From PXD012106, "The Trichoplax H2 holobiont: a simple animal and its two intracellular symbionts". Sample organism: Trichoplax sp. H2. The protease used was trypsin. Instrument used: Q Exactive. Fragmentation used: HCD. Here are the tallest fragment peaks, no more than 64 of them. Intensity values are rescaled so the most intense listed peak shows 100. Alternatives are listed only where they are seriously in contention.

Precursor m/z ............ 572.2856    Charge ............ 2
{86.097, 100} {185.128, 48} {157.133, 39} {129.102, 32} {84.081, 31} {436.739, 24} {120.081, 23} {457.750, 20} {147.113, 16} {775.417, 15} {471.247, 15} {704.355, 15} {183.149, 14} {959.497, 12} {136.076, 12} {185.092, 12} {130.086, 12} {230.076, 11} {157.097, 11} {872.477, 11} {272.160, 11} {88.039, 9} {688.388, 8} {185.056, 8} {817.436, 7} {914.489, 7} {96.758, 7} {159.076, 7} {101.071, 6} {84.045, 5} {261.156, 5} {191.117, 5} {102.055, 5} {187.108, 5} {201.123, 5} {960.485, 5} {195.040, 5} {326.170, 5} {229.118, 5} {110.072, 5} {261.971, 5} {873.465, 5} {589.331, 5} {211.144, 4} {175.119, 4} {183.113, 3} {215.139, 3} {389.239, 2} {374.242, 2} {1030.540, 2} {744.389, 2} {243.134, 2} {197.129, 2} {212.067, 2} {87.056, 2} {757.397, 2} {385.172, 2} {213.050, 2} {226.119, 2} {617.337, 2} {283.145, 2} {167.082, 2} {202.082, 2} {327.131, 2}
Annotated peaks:
  84.045 imm. Q-NH3
  84.081 imm. K-NH3
  86.097 imm. L/I
  87.056 imm. N
  88.039 a1
  101.071 imm. Q
  129.102 y1-H2O
  130.086 y1-NH3
  147.113 y1
  202.082 a2
  212.067 b2-H2O
  213.050 b2-NH3
  230.076 b2
  261.156 y2
  326.170 PLD internal
  327.131 b3
  374.242 y3
  457.750 y8++
  589.331 y5
  704.355 y6
  817.436 y7
  914.489 y8
Putative peptide: DNPLDSQLNK, probability 99%
PTMs: none
Chemical formula: C47H78N14O19
Monoisotopic mass: 1142.5568 Da
Error: -0.1 ppm
Cleavages seen: 7 of 9
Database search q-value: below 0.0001
From protein: Coatomer subunit beta (TRIADDRAFT_22765, B3RRM9)
Observed mass: 1142.557 Da